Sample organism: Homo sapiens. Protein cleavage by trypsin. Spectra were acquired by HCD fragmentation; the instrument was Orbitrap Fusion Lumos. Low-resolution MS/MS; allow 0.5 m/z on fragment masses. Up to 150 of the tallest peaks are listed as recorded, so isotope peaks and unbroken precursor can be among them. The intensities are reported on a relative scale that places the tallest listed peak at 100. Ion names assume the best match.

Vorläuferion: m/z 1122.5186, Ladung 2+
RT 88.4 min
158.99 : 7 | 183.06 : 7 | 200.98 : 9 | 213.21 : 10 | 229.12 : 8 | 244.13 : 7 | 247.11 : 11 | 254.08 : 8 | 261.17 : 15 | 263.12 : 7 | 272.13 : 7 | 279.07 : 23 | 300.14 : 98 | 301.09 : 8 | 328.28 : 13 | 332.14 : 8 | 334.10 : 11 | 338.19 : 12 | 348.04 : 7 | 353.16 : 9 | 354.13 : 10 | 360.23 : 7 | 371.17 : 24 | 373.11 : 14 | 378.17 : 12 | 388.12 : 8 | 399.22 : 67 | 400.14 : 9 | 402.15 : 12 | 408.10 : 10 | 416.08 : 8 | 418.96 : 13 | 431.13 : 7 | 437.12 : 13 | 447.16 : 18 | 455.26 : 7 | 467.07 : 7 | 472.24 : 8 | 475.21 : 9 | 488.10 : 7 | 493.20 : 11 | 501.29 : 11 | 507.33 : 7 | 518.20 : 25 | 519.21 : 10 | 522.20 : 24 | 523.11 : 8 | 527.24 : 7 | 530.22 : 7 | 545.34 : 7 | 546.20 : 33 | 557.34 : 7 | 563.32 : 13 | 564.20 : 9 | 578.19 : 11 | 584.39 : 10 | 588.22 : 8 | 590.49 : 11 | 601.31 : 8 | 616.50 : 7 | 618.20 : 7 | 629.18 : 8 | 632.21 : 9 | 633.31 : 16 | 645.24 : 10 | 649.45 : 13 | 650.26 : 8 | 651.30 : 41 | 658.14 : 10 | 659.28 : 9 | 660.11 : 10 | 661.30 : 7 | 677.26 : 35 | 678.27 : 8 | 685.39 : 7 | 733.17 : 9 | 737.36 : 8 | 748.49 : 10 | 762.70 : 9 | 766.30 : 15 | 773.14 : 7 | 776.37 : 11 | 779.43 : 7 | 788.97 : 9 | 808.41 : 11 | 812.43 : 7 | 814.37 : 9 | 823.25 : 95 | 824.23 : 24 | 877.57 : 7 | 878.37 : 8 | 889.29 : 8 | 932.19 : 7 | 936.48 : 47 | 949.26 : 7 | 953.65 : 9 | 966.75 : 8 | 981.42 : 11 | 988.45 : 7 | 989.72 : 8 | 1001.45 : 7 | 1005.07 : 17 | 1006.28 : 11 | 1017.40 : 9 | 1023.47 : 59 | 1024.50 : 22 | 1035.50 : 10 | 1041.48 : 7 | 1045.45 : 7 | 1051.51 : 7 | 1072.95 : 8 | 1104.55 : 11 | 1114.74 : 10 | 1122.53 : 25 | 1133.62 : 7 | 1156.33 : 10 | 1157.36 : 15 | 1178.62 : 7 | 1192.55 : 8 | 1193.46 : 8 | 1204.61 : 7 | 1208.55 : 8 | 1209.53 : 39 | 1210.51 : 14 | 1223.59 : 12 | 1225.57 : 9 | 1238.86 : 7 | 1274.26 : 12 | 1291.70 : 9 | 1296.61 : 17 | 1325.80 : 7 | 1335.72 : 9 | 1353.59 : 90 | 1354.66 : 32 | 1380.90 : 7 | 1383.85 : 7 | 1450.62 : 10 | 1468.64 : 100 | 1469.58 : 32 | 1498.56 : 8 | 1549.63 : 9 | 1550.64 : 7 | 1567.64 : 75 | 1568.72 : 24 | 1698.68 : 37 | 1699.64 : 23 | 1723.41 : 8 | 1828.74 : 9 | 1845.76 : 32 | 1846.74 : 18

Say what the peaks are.
| m/z | ion |
|---|---|
| 244.13 | y2-NH3 |
| 261.17 | y2 |
| 272.13 | a3 |
| 300.14 | b3 |
| 371.17 | a4 |
| 399.22 | b4 |
| 400.14 | b4 M+1 |
| 408.10 | y3 |
| 518.20 | a5 |
| 522.20 | y4 |
| 523.11 | y4 M+1 |
| 546.20 | b5 |
| 633.31 | y5-H2O |
| 651.30 | y5 |
| 677.26 | b6 or y12++ |
| 766.30 | y6 |
| 776.37 | b7 |
| 823.25 | y7 |
| 824.23 | y7 M+1 |
| 936.48 | y8 |
| 1017.40 | b10-H2O |
| 1023.47 | y9 |
| 1024.50 | y9 M+1 |
| 1035.50 | b10 |
| 1192.55 | y10-NH3 |
| 1209.53 | y10 |
| 1210.51 | y10 M+1 |
| 1296.61 | y11 |
| 1353.59 | y12 |
| 1354.66 | y12 M+1 |
| 1450.62 | y13-H2O |
| 1468.64 | y13 |
| 1469.58 | y13 M+1 |
| 1549.63 | y14-H2O |
| 1567.64 | y14 |
| 1568.72 | y14 M+1 |
| 1698.68 | y15 |
| 1699.64 | y15 M+1 |
| 1828.74 | y16-NH3 |
| 1845.76 | y16 |
| 1846.74 | y16 M+1 |

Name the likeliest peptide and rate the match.
ADLVFMVDGSWSIGDENFNK (99%)

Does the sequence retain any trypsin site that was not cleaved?
The peptide contains none.